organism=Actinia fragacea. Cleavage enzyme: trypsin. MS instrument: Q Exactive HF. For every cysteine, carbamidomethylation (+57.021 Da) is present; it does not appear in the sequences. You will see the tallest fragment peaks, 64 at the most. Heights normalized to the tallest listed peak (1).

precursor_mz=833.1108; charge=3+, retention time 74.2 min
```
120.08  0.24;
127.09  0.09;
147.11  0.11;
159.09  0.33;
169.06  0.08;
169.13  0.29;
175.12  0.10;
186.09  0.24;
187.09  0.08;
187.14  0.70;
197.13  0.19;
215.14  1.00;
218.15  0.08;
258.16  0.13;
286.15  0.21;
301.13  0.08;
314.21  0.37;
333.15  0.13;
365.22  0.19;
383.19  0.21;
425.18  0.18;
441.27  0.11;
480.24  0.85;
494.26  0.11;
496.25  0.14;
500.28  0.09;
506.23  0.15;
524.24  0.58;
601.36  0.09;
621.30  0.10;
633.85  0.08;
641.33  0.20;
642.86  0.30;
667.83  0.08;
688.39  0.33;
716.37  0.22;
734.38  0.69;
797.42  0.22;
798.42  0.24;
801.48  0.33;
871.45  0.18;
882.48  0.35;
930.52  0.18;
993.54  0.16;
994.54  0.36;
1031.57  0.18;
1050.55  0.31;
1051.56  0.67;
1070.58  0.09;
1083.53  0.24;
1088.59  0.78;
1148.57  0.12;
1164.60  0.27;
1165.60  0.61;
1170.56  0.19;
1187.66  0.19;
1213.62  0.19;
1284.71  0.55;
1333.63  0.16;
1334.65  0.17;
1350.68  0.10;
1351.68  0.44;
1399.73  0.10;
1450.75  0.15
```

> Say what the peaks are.
480.24 = internal-PPGLD, 1088.59 = y10, 734.38 = b7, 524.24 = b5, 1284.71 = y12, 882.48 = y17(2+), 801.48 = y7, 688.39 = y6, 642.86 = y12(2+), 716.37 = b7-H2O, 383.19 = internal-PGLD, 365.22 = internal-IPPG, 1187.66 = y11, 1213.62 = b12, 425.18 = b4, 1031.57 = y9, 930.52 = y8, 506.23 = b5-H2O, 496.25 = a5, 1399.73 = y13, 621.30 = b6, 175.12 = y1, 1070.58 = y10-H2O, 601.36 = y5, 633.85 = y12-H2O(2+)

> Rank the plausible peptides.
ETGHVPIPPGLDPVGTELSELALR 0.99

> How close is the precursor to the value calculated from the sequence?
Error in ppm: -4.7 (calculated m/z 833.1147).

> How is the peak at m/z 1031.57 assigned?
The m/z 1031.57 peak is y9, meaning the last 9 residues (TELSELALR), charge 1+.

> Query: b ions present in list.
b4, b5, b6, b7 and b12.